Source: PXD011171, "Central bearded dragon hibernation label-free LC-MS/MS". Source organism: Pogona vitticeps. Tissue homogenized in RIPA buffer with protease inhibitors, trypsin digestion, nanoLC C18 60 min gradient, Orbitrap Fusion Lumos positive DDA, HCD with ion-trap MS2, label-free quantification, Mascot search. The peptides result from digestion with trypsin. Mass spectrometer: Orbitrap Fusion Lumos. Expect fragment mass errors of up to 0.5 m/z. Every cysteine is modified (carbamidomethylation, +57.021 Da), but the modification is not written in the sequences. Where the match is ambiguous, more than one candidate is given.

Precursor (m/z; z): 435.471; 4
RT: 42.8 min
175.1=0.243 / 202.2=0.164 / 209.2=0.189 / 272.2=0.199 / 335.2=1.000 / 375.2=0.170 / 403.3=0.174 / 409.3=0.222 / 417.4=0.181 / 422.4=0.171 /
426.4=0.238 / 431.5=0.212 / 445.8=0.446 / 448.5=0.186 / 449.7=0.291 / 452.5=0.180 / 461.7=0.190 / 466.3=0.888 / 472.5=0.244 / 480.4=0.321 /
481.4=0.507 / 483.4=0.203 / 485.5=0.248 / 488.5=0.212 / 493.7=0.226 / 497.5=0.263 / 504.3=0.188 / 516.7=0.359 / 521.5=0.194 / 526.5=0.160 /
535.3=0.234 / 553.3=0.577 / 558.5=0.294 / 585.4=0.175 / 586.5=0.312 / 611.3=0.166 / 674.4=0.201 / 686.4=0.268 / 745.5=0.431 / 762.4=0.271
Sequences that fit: {"KM[Oxidation]VEQLKIEASMCR": "99%"}
PTMs: oxidation on M2
Explained intensity: 33%
Backbone bonds with an ion: 8 of 13
Species: Pogona vitticeps
Observed mass: 1737.855 Da
Order not shown by the fragments: K1-V3, Q5-L6, K7-E9
Peak labels:
175.1=0.243 = y1+ / 202.2=0.164 = unknown / 209.2=0.189 = unknown / 272.2=0.199 = unknown / 335.2=1.000 = y2+ / 375.2=0.170 = b3+ / 403.3=0.174 = unknown / 409.3=0.222 = unknown / 417.4=0.181 = unknown / 422.4=0.171 = unknown /
426.4=0.238 = unknown / 431.5=0.212 = unknown / 445.8=0.446 = unknown / 448.5=0.186 = unknown / 449.7=0.291 = unknown / 452.5=0.180 = unknown / 461.7=0.190 = unknown / 466.3=0.888 = y3+ / 472.5=0.244 = unknown / 480.4=0.321 = unknown /
481.4=0.507 = unknown / 483.4=0.203 = unknown / 485.5=0.248 = unknown / 488.5=0.212 = unknown / 493.7=0.226 = unknown / 497.5=0.263 = unknown / 504.3=0.188 = b4+ / 516.7=0.359 = unknown / 521.5=0.194 = unknown / 526.5=0.160 = unknown /
535.3=0.234 = unknown / 553.3=0.577 = y4+ / 558.5=0.294 = b9++ / 585.4=0.175 = unknown / 586.5=0.312 = unknown / 611.3=0.166 = unknown / 674.4=0.201 = unknown / 686.4=0.268 = unknown / 745.5=0.431 = b6+ / 762.4=0.271 = unknown